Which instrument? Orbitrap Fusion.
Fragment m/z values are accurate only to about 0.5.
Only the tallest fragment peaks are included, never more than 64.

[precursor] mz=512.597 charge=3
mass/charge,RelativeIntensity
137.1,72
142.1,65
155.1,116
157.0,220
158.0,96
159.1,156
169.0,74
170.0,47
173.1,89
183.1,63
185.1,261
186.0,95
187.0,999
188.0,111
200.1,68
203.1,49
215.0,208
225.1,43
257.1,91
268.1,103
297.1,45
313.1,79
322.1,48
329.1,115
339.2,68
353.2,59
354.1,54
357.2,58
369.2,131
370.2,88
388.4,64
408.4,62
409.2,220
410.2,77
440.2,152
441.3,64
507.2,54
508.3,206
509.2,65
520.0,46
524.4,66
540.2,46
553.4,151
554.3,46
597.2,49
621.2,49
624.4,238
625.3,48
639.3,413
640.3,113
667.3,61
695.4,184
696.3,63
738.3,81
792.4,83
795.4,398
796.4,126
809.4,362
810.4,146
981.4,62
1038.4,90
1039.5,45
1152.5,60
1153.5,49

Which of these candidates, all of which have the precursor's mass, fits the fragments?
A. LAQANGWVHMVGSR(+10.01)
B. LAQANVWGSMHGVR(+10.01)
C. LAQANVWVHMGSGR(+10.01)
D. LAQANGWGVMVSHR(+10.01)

D

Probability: 99%
Peak labels: 322.1 = y2, 409.2 = y3, 508.3 = y4, 639.3 = y5, 738.3 = y6, 795.4 = y7, 981.4 = y8, 1038.4 = y9, 520.0 = y9^2+, 1152.5 = y10, 313.1 = b3, 621.2 = y5-H2O, 440.2 = b9-H2O^2+, 157.0 = a2, 185.1 = y1 or b2, 159.1 = imm W, 410.2 = y3 13C, 509.2 = y4 13C, 640.3 = y5 13C, 796.4 = y7 13C, 1039.5 = y9 13C, 1153.5 = y10 13C